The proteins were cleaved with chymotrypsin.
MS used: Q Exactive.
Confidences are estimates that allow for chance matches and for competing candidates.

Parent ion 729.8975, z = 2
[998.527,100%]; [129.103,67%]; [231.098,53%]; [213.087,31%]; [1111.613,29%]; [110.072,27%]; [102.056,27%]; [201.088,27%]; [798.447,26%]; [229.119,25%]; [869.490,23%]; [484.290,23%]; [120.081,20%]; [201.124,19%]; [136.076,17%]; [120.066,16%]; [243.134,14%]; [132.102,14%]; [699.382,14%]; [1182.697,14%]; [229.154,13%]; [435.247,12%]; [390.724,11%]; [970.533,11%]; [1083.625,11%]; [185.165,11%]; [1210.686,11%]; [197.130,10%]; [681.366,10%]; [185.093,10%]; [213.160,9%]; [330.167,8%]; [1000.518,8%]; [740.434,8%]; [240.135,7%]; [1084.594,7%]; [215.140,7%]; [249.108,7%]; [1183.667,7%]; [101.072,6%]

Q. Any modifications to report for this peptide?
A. No.

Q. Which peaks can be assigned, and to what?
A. Imm-Q (101.072) | y1-18 (102.056) | y1 (120.066) | internal-VL-28 (185.165) | internal-AE (201.088) | internal-LD-28 (201.124) | internal-VL (213.160) | internal-EI-28 (215.140) | internal-LD (229.119) | y2-18 (231.098) | internal-EI (243.134) | y2 (249.108) | y3-18 (330.167) | b7-18(2+) (390.724) | b8(2+) (435.247) | b4 (484.290) | b6-18 (681.366) | b6 (699.382) | b7 (798.447) | b8 (869.490) | a9 (970.533) | b9 (998.527) | a10 (1083.625) | b10 (1111.613) | b11 (1210.686)

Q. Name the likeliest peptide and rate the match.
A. RVLDQSVAEIVET - 0.99

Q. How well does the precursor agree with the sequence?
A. The error is +5.4 ppm, given a calculated m/z of 729.8936.